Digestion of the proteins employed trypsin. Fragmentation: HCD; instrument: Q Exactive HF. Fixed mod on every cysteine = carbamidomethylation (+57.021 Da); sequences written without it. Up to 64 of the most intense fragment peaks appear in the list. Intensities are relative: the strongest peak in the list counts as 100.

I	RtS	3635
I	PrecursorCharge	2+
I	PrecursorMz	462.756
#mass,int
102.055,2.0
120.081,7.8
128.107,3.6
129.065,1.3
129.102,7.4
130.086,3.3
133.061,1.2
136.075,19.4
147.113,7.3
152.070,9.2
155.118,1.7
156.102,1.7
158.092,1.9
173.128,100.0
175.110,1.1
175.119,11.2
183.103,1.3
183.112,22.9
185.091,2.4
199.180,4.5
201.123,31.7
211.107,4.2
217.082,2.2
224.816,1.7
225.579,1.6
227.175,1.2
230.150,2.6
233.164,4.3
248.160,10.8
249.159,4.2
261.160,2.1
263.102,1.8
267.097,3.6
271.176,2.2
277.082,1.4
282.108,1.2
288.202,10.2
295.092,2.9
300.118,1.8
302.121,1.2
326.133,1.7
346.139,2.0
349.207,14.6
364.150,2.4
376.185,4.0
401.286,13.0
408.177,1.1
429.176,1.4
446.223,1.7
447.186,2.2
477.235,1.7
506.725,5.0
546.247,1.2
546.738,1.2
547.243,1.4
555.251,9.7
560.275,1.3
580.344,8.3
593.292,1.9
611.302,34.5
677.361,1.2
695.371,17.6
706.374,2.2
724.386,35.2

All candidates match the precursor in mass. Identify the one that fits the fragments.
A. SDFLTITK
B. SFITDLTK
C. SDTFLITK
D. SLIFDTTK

D
Compare the matched b and y ions: 3 for A, 3 for B, 3 for C and 6 for D.

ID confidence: very high
Peak identities:
ion	m/z
y1	147.113
y2	248.160
y3	349.207
y5	611.302
y6	724.386
b2	201.123
y1-H2O	129.102
y1-NH3	130.086
y2-H2O	230.150
y4-H2O	446.223
y5-H2O	593.292
y6-H2O	706.374
b2-H2O	183.112
a2	173.128
internal-LI-CO	199.180
internal-DT	217.082
internal-LI	227.175
internal-IF-CO	233.164
internal-IF	261.160
internal-FD	263.102
internal-FDT-H2O	346.139
internal-FDT	364.150
internal-IFD	376.185
internal-IFDT	477.235
imm F	120.081